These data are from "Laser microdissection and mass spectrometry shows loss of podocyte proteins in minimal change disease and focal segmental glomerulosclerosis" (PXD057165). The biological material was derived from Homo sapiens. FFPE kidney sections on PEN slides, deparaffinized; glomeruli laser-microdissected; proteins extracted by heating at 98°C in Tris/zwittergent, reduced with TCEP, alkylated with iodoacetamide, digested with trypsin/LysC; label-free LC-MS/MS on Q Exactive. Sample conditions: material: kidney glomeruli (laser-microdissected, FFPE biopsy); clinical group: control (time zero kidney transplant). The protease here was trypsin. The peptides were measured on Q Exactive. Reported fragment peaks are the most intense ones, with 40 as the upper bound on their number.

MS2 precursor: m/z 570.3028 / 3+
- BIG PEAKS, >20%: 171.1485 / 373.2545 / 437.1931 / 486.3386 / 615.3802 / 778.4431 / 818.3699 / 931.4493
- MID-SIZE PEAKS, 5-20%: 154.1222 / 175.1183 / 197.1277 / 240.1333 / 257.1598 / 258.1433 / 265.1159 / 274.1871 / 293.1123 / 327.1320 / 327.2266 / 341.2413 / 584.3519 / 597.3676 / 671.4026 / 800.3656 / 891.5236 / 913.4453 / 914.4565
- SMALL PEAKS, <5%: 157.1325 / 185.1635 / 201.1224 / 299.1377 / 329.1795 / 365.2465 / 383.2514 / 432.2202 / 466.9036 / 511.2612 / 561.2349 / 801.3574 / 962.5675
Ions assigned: y1 175.1183, b2-18 240.1333, y2-17 257.1598, b2 258.1433, int(YE-28) 265.1159, y2 274.1871, int(YE) 293.1123, int(YY-28) 299.1377, int(YY) 327.1320, y3 373.2545, y4 486.3386, int(YYYA) 561.2349, y5-18 597.3676, y5 615.3802, y6 778.4431, b6-18 800.3656, b6 818.3699, y7 891.5236, b7-18 913.4453, b7 931.4493, y8 962.5675
Best match: EKYYYALYELVVR, probability 0.99
Elemental formula: C83H121N17O22
Monoisotopic mass: 1707.8872 Da
Error: -0.4 ppm
Matched intensity: 77%
Bond coverage: 9 of 12
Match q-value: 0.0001
Protein match: Laminin subunit beta-2 (LAMB2, P55268)
Position in protein: 268-280
Organism: Homo sapiens
Stretches of unproven order: E1-K2